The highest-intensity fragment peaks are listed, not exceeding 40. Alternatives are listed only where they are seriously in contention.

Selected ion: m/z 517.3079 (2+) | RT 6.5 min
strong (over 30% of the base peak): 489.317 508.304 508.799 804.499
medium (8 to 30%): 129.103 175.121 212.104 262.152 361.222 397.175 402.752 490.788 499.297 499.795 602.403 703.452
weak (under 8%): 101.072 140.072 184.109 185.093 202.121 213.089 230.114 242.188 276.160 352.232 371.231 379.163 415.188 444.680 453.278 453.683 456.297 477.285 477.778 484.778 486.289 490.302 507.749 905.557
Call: QTTTLKVSR (99%)
Mods: none; Molecular formula: C43H80N14O15; Calculated mass: 1032.5928 Da; Mass error: +8.2 ppm; Explained intensity: 73%; Neutral mass: 1032.601 Da; Residues whose order the peaks leave open: none
Annotation: 101.072 [a1] | 175.121 [y1] | 202.121 [a2] | 212.104 [b2-H2O] | 213.089 [b2-NH3] | 230.114 [b2] | 242.188 [internal LK] | 262.152 [y2] | 352.232 [y6^2] | 361.222 [y3] | 402.752 [y7^2] | 415.188 [b4-NH3] | 453.278 [y8^2] | 489.317 [y4] | 508.304 [precursor-H2O^2] | 508.799 [precursor-NH3^2] | 602.403 [y5] | 703.452 [y6] | 804.499 [y7] | 905.557 [y8]

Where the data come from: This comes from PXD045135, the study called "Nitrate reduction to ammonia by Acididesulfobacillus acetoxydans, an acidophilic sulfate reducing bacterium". The sample analysed here came from Acididesulfobacillus acetoxydans. The sample: strain: DSM 29876; material: cells; medium: anoxic basal medium with glycerol and yeast extract; time: mid-exponential phase; treatment: nitrate as electron acceptor (20 mM nitrate). Proteins were subjected to digestion with trypsin. Instrument: Orbitrap Exploris 480; fragmentation: HCD.